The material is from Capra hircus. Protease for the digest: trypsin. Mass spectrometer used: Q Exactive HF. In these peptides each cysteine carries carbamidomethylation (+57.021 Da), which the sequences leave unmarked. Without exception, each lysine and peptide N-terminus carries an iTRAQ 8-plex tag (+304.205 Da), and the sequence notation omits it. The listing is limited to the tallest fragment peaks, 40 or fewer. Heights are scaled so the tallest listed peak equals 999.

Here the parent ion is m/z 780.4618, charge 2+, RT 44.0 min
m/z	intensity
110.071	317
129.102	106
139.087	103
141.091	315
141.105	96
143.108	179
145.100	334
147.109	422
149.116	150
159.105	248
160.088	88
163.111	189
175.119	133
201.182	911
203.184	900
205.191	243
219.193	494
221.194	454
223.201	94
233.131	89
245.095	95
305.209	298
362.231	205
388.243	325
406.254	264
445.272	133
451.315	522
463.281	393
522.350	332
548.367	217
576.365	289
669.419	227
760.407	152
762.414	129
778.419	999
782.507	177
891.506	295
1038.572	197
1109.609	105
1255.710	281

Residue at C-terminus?
It is lysine (K).

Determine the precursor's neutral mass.
Result 1558.909 Da; calc: (m/z − 1.00728) × 2.

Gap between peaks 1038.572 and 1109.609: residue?
The gap is 71.037, which matches alanine (A), residue mass 71.037.

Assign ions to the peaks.
y1 (451.32), y2 (522.35), y3 (669.42), y4 (782.51), b1 (406.25), b2 (463.28), b3 (576.37), b5 (778.42), b6 (891.51), b7 (1038.57), b8 (1109.61), b2-H2O (445.27), b5-H2O (760.41), a3 (548.37), whole tag (305.21)

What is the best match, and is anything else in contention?
TGISDIFAK (confidence 99%)

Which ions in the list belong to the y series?
y1, y2, y3 and y4.

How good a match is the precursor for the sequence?
Using the theoretical m/z of 780.4663, one obtains an error of -5.7 ppm.

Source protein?
Nucleolin (NCL, A0A452E5S8), residues 282 to 290; number of other genes with the same peptide: 4.